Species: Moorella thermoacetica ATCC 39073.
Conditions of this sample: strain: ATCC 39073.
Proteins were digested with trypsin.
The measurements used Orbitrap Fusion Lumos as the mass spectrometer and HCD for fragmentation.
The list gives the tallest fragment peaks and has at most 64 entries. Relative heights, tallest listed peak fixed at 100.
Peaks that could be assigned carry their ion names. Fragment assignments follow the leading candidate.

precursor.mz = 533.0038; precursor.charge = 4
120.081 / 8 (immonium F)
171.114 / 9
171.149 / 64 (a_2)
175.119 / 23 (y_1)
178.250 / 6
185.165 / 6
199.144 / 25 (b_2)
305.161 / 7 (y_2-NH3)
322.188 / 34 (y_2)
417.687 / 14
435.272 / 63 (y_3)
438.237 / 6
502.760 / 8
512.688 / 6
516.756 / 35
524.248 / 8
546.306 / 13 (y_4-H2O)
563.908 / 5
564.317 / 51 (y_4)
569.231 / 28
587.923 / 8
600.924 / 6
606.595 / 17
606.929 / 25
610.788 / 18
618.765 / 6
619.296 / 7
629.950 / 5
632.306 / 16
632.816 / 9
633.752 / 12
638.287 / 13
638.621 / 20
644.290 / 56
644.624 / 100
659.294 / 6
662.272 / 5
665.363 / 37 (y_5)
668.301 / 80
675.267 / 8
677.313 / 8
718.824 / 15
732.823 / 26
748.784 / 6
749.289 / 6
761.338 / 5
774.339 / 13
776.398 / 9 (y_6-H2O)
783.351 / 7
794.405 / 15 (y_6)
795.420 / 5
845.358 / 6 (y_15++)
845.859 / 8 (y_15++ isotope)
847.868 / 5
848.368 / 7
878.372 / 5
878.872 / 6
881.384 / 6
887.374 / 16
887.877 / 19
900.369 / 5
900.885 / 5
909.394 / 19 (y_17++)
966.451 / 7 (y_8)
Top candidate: VVLGAGPTAVEMGDETELFR + a calcium ion in place of two protons (+37.947 Da) (site open)
Confidence: probable
From protein: Corrinoid/iron-sulfur protein large subunit (acsC, Q07340)
Precursor neutral mass: 2127.986 Da